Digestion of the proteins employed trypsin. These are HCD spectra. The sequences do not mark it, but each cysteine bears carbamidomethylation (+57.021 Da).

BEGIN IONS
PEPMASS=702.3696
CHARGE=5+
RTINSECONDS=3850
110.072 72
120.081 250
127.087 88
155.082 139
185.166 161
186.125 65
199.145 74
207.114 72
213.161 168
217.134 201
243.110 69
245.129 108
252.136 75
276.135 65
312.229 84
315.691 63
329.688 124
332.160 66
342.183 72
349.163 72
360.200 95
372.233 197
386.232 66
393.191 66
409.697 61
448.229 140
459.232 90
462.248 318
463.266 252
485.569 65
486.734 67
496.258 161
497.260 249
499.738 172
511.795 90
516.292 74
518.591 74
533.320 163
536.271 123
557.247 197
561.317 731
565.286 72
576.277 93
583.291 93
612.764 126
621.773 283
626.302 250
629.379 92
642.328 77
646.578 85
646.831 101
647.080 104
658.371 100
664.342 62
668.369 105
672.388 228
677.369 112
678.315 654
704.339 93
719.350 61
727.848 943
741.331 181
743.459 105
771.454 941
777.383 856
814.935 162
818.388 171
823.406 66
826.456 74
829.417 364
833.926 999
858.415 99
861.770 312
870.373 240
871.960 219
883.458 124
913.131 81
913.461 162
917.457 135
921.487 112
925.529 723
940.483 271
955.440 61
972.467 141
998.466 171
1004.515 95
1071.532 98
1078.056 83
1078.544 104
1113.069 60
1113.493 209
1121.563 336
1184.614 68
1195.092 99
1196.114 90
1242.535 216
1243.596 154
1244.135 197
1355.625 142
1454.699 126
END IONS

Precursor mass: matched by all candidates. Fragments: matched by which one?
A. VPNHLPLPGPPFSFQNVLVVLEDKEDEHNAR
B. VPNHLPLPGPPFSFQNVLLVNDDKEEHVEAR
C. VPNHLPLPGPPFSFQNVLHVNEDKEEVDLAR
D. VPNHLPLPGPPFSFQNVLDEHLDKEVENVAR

The answer is A. Matched b and y fragment ions: 41 for A, 26 for B, 26 for C and 26 for D.

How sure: almost certain
Peak labels:
immonium H 110.072
immonium F 120.081
int PG-CO 127.087
int PG 155.082
int VL-CO 185.166
int VV 199.145
int VL 213.161
int PF-CO 217.134
int QN 243.110
int PF 245.129
int PGP 252.136
int FQ 276.135
int VLV 312.229
b6 2+ 329.688
int PFS 332.160
int PPF 342.183
int PNH 349.163
y3 360.200
b7 2+ 386.232
b4 448.229
int PNHL 462.248
b9 2+ 463.266
y12 3+ 485.569
int PGPPF 496.258
y4 497.260
y8 2+ 499.738
b10 2+ 511.795
y13 3+ 518.591
a5 533.320
y9 2+ 557.247
b5 561.317
int PGPPFS 583.291
y10-H2O 2+ 612.764
y10 2+ 621.773
y5 626.302
b6 658.371
b13-H2O 2+ 668.369
int PNHLPL 672.388
b13 2+ 677.369
y11 2+ 678.315
int PPFSFQ 704.339
y12 2+ 727.848
y6 741.331
a7 743.459
b7 771.454
y13 2+ 777.383
b15 2+ 814.935
y21 3+ 829.417
y14 2+ 833.926
y22 3+ 861.770
y7 870.373
b16 2+ 871.960
y15 2+ 883.458
y24 3+ 913.131
y24 3+ isotope 913.461
b17 2+ 921.487
b9 925.529
y16 2+ 940.483
y8 998.466
y17 2+ 1004.515
y18 2+ 1078.056
y9 1113.493
y19 2+ 1121.563
y20 2+ 1195.092
y10 1242.535
y11 1355.625
y12 1454.699